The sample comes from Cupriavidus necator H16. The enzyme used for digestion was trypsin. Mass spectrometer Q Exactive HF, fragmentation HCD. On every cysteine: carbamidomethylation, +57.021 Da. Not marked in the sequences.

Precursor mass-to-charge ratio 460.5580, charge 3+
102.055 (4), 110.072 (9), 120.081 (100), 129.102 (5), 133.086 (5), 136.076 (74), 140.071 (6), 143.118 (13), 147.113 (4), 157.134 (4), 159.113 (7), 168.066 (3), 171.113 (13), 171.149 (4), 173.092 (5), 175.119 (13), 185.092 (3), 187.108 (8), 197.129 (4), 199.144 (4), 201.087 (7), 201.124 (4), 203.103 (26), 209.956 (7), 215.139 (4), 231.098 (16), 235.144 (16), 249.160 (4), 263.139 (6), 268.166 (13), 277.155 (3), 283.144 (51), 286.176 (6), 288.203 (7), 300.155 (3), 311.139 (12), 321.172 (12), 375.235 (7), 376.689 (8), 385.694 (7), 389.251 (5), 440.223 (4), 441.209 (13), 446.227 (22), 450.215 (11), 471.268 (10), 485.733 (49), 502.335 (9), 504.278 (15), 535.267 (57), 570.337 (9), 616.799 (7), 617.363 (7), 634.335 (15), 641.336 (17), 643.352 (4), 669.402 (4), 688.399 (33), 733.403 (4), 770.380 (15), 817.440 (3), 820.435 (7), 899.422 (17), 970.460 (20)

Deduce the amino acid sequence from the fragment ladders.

The 3+ precursor ion, m/z 460.5580, has neutral mass 1378.652 Da.

y ions: C-terminus first, starting mass water plus a proton (19.018):
y1 175.119: +156.101 = R
y2 288.203: +113.084 = L/I
y3 375.235: +87.032 = S
y4 504.278: +129.043 = E
y5 641.336: +137.058 = H
y6 770.380: +129.044 = E
y7 899.422: +129.042 = E
y8 970.460: +71.038 = A
Gap from the last y ion to MH+: 409.20 = unidentified residues

These steps get as far as (409.20 Da)AEEHESLR, leaving the gaps open. L = Leu or Ile.

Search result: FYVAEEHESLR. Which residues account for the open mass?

409.20: FYV, 409.200 by calculation
The whole peptide comes to 1378.652 Da, against 1378.652 measured.

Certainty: confident
Fragment assignments: 102.055 [imm E] | 110.072 [imm H] | 120.081 [imm F] | 136.076 [imm Y] | 143.118 [internal-VA-CO] | 171.113 [internal-VA] | 173.092 [internal-AE-CO] | 175.119 [y1] | 201.087 [internal-AE] | 201.124 [internal-SL] | 235.144 [internal-YV-CO] | 263.139 [internal-YV] | 283.144 [a2] | 288.203 [y2] | 300.155 [internal-VAE] | 311.139 [b2] | 321.172 [y5++] | 375.235 [y3] | 376.689 [y6-H2O++] | 385.694 [y6++] | 441.209 [y7-H2O++] | 450.215 [y7++] | 485.733 [y8++] | 504.278 [y4] | 535.267 [y9++] | 616.799 [y10++] | 641.336 [y5] | 770.380 [y6] | 899.422 [y7] | 970.460 [y8]
Likely interfering peptide: VSVVGVGM[+15.9949]R (2+, m/z 460.25): 187.108 [b2] | 286.176 [b3] | 634.335 [y6] | 733.403 [y7] | 820.435 [y8]